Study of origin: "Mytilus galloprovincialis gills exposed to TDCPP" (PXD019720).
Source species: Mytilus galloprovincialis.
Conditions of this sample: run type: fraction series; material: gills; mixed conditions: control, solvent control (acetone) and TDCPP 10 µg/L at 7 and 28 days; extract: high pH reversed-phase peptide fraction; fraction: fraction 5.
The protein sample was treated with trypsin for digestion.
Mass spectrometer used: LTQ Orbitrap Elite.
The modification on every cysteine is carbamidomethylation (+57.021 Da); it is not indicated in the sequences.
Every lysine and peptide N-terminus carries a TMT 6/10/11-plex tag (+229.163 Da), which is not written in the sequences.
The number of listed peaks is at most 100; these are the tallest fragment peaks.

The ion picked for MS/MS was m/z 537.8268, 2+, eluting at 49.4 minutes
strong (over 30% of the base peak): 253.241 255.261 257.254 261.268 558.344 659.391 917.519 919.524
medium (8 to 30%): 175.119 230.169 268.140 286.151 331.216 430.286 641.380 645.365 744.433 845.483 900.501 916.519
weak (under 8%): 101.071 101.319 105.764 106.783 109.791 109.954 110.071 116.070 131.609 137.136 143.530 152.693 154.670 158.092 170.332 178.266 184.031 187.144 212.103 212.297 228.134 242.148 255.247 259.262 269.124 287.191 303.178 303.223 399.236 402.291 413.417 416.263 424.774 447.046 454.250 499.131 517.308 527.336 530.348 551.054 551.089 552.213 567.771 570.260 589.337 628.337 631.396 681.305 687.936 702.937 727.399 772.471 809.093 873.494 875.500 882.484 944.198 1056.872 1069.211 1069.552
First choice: TVQTLQR
Certainty: 98%
Other possibilities: none found
Modified residues: only the fixed ones
Chemical formula: C43[13C]4H84N13[15N]O14
Calculated mass: 1073.6396 Da
Mass error: -0.5 ppm
Intensity explained: 32%
Neutral mass: 1073.639 Da
Order not fixed by the main ion series: none
Peak labels:
| m/z | ion |
|---|---|
| 659.391 | b4 |
| 558.344 | b3 |
| 175.119 | y1 |
| 230.169 | cleaved tag |
| 430.286 | b2 |
| 331.216 | b1 |
| 645.365 | y5 |
| 286.151 | y2-NH3 |
| 744.433 | y6 |
| 641.380 | b4-H2O |
| 101.071 | immonium Q |
| 772.471 | b5 |
| 517.308 | y4 |
| 416.263 | y3 |
| 631.396 | a4 |
| 628.337 | y5-NH3 |
| 158.092 | y1-NH3 |
| 402.291 | a2 |
| 303.178 | y2 |
| 303.223 | a1 |
| 399.236 | y3-NH3 |
| 530.348 | a3 |